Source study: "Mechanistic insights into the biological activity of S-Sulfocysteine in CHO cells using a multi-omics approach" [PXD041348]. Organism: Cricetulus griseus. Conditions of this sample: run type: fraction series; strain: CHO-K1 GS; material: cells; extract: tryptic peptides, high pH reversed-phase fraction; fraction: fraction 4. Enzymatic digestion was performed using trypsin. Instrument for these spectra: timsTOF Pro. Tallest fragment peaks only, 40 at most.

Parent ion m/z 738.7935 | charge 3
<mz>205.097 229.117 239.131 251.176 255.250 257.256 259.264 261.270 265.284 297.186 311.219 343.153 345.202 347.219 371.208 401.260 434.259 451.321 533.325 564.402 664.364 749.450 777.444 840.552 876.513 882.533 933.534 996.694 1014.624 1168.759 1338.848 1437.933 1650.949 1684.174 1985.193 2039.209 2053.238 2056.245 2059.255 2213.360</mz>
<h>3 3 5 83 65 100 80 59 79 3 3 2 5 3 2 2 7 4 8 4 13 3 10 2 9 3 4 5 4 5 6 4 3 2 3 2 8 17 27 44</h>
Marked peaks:
434.259	b1+
451.321	y1+
533.325	b2+
564.402	y2+
664.364	b3+
749.450	a4+
777.444	b4+
876.513	b5+
882.533	b11++
933.534	b6+
996.694	y3+
1168.759	y5+
1338.848	y7+
1437.933	y8+
1650.949	b10+
Putative IDs:
#1 (+304.21)-EVMIVGIGDK(+304.21)IK(+304.21): 90%
Modifications: a TMTpro tag on the N-terminus, a TMTpro tag on K10 and a TMTpro tag on K12
Formula: C82[13C]21H179N17[15N]6O26S
Theoretical neutral mass: 2213.3639 Da
Matched intensity: 13%
Bonds covered: 10 of 11